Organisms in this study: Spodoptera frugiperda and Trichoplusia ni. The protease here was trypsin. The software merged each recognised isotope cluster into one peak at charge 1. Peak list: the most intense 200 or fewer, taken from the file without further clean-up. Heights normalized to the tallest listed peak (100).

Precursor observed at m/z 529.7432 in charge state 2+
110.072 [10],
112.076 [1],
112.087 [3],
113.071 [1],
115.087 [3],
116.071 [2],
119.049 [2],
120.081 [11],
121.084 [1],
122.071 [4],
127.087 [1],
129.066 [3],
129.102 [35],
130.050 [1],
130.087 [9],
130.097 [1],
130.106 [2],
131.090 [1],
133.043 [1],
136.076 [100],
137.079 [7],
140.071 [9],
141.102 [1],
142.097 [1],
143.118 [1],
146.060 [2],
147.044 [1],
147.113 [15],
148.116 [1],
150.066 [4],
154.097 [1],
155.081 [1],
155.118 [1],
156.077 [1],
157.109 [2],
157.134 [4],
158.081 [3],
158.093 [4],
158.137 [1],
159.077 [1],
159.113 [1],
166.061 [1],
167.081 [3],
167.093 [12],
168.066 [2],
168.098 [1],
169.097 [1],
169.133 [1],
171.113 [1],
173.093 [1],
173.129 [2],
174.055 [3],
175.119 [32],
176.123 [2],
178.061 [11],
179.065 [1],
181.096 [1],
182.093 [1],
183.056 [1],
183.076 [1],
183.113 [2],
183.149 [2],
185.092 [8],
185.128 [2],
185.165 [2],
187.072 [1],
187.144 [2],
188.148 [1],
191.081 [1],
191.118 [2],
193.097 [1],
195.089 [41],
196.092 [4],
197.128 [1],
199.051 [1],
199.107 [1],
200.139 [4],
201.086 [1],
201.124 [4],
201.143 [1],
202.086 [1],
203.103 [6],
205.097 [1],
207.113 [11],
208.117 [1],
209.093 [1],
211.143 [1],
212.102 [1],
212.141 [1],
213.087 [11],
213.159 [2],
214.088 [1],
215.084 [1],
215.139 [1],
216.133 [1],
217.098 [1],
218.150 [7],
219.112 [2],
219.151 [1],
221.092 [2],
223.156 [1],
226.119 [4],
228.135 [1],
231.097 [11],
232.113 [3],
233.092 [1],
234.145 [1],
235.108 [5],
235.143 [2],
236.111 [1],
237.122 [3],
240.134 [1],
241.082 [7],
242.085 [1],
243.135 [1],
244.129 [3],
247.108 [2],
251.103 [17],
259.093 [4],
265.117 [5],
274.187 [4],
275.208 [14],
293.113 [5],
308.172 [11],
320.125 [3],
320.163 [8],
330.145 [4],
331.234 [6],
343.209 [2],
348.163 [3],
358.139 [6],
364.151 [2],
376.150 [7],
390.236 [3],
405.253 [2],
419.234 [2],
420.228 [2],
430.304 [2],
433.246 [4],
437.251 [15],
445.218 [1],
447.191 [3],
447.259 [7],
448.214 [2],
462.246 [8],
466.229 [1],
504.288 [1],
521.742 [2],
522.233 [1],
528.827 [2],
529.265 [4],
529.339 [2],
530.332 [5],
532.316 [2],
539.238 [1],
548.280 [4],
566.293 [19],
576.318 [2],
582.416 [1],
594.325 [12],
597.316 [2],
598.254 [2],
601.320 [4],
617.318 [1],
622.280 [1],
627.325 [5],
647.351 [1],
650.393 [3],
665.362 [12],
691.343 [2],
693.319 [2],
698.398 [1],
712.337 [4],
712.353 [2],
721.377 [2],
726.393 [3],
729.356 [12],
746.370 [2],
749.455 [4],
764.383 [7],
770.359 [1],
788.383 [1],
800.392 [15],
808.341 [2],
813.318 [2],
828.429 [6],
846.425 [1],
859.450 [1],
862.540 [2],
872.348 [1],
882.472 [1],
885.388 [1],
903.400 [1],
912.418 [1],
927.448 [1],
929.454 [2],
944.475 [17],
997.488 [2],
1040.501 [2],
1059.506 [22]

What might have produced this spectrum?
#1 EEAYEYVR, probability 99%

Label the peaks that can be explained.
175.119: y1; 274.187: y2; 437.251: y3; 566.293: y4; 729.356: y5; 800.392: y6; 259.093: b2; 157.109: y1-H2O; 158.093: y1-NH3; 420.228: y3-NH3; 548.280: y4-H2O; 712.337: y5-NH3; 912.418: y7-NH3; 241.082: b2-H2O; 231.097: a2; 364.151: internal-EAY; 112.087: imm R-NH3; 136.076: imm Y; 137.079: imm Y isotope; 176.123: y1 isotope; 242.085: b2-H2O isotope

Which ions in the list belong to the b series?
b2.

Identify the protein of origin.
N-alpha-acetyltransferase 15, NatA auxiliary subunit (LOC118271157, A0A9R0DSH6, Spodoptera frugiperda), residues 64 to 71; the same sequence is also encoded elsewhere (other genes: 1).

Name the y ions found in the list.
y1, y2, y3, y4, y5 and y6.

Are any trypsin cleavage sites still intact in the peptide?
The peptide contains none.